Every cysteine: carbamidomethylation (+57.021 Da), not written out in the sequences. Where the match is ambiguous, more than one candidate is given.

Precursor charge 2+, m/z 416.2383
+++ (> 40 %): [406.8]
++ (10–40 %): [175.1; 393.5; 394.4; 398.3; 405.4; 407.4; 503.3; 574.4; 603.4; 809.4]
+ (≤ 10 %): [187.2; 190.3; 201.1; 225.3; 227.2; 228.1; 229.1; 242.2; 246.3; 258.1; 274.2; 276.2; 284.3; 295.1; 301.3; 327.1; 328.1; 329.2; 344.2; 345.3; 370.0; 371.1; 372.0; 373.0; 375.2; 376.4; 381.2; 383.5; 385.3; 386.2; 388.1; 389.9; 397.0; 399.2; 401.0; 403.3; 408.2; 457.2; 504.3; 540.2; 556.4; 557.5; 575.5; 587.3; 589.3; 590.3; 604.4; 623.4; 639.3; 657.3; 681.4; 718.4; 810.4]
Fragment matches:
m/z 175.1: y1
m/z 258.1: b3
m/z 276.2: y2
m/z 375.2: y3
m/z 376.4: y3 iso1
m/z 406.8: prec-H2O++
m/z 457.2: b5
m/z 503.3: y4
m/z 574.4: y5
m/z 575.5: y5 iso1
m/z 639.3: b7-H2O
m/z 657.3: b7
Possible sequences:
#1 SGIAQVTR (confidence 99%)
Mods: none; Calculated monoisotopic mass: 830.4610 Da; Precursor error: +1.2 ppm; Explained intensity: 36%; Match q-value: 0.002; Protein match: 3-oxoacyl-[acyl-carrier-protein] synthase 2 (fabF, Q1D343); Protein's organism: Myxococcus xanthus

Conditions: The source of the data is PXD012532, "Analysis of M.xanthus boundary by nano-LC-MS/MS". organism=Myxococcus xanthus DK 1622. The sample: strain: DK1622; material: colony cells from interaction zone; medium: CTT agar (1.5%); pairing: wild type with wild type (non-boundary); genotype: wild type. Digestion protease: trypsin. The spectra come from LTQ Orbitrap Velos, and fragmentation was by CID. Fragment masses are of low resolution, good to about 0.5 m/z.